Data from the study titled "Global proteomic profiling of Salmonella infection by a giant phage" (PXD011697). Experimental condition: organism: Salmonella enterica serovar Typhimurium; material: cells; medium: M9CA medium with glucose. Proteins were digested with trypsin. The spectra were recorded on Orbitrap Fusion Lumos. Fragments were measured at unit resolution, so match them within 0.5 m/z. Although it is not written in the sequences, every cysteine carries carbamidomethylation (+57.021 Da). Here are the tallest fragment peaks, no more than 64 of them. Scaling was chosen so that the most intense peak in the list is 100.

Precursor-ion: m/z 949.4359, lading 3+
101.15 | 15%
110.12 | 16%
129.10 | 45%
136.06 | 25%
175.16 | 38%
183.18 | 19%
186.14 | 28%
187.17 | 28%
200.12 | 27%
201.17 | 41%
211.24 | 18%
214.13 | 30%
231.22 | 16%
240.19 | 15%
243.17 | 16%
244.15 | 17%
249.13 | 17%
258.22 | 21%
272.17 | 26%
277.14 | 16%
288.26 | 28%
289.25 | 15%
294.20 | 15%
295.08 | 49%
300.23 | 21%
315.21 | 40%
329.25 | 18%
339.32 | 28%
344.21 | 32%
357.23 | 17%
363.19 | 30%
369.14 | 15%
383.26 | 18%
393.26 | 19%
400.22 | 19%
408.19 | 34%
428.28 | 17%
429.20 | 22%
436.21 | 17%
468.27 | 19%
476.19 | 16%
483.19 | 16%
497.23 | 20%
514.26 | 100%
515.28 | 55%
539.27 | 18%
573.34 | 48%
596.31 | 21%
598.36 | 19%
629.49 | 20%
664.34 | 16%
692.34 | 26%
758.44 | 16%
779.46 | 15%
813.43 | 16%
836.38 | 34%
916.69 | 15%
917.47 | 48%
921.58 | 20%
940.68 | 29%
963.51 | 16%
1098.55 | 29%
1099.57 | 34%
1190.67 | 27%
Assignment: AENISVAQYCQM(ox)ANYLSENAPLKES
Chance of being right: 0.90
Chemical formula: C120H188N32O44S2 | Error: -1.4 ppm | Matched intensity: 20% | Observed mass: 2845.286 Da | Residues whose order the peaks leave open: A1-E2, S5-Q8, Y9-E18, N19-A20, K23-S25
Fragment assignments: 136.06 (imm Y) | 183.18 (b2-H2O) | 201.17 (b2) | 315.21 (b3) | 363.19 (y3) | 400.22 (a4) | 428.28 (b4) | 476.19 (y4) | 497.23 (b5-H2O) | 573.34 (y5) | 596.31 (b6-H2O) | 758.44 (y7) | 813.43 (b8)